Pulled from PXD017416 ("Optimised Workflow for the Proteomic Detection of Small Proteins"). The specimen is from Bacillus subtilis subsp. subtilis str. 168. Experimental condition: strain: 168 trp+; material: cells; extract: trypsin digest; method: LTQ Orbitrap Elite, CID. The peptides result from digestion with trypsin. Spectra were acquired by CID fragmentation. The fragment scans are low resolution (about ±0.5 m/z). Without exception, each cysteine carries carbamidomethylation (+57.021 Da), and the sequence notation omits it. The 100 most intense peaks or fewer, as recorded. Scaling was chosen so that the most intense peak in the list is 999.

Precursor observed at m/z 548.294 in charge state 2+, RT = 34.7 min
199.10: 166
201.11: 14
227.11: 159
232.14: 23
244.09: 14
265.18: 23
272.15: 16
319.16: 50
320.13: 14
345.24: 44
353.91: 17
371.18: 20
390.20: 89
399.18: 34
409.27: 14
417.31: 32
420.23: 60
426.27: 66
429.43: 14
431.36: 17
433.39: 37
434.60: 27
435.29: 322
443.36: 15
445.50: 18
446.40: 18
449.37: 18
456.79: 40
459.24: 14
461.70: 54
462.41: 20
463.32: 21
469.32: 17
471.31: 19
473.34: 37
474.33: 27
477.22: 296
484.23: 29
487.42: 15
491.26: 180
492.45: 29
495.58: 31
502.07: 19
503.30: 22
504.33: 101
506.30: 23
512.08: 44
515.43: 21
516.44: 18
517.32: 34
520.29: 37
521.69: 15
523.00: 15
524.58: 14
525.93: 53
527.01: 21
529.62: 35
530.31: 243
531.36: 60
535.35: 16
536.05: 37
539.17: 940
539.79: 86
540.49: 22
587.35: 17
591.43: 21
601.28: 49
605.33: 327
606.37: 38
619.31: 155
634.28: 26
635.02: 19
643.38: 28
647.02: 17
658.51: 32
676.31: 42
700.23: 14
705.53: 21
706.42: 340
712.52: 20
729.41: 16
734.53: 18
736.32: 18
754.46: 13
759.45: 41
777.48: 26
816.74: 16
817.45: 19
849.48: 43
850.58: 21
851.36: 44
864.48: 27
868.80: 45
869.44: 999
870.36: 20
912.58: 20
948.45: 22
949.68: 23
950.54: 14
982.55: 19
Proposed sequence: LIYTGAGTSGR - 99%
Molecular formula: C47H78N14O16 | Cleavages seen: 7 of 10 | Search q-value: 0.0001 | Organism: Bacillus subtilis | Observed mass: 1094.573 Da
Ion assignments:
a2 199.10
b2 227.11
y2 232.14
y3 319.16
b3 390.20
y4 420.23
y9++ 435.29
a4 463.32
b4-H2O 473.34
y5 477.22
b4 491.26
b4 13C 492.45
a5 520.29
b5-H2O 530.31
b5-H2O 13C 531.36
parent-H2O++ 539.17
b6-H2O 601.28
y7 605.33
y7 13C 606.37
b6 619.31
b7 676.31
y8 706.42
b8-H2O 759.45
b8 777.48
y9-H2O 851.36
b9 864.48
y9 869.44
y9 13C 870.36